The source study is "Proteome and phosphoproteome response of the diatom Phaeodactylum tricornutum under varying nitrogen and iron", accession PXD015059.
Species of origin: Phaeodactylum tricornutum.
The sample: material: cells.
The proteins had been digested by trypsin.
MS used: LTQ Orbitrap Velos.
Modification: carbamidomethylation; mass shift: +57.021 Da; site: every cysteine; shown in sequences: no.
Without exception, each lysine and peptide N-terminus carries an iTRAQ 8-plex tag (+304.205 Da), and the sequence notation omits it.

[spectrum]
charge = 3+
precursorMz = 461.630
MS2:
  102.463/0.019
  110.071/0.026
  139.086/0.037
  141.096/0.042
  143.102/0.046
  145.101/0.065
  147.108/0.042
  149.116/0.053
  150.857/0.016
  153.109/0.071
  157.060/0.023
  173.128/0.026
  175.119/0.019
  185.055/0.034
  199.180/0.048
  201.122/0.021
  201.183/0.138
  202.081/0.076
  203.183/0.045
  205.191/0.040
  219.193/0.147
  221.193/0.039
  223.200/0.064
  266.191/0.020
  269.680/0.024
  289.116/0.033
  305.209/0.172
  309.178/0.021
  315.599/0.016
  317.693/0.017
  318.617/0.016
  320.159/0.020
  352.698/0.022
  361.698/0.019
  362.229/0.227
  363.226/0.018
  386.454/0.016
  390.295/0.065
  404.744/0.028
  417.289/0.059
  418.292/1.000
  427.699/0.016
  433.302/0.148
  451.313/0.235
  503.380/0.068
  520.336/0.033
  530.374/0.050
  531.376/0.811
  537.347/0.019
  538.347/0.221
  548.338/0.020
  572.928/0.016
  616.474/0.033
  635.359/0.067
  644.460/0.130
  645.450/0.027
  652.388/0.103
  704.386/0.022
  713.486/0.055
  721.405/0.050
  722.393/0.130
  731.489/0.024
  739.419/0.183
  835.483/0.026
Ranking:
* IIISNSK (confidence 99%)
Mods: only the fixed ones
Elemental formula: C48[13C]14H111N15[15N]2O17
Calculated monoisotopic mass: 1381.8754 Da
Intensity explained: 69%
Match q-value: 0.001
Protein match: Uncharacterized protein (PHATRDRAFT_47667, B7G4H1)
Position in protein: 264-270
Precursor neutral mass: 1381.868 Da
Residues whose order the peaks leave open: none
Labelled peaks:
IS-CO internal: 173.128
IS internal: 201.122
SN internal: 202.081
y2++: 269.680
whole tag: 305.209
y3-H2O++: 317.693
y4-NH3++: 361.698
a1: 390.295
b1: 418.292
y1-H2O: 433.302
y1: 451.313
a2: 503.380
y2-H2O: 520.336
b2: 531.376
y2: 538.347
a3: 616.474
y3-NH3: 635.359
b3: 644.460
y3: 652.388
b4-H2O: 713.486
y4-H2O: 721.405
y4-NH3: 722.393
b4: 731.489
y4: 739.419
y5-NH3: 835.483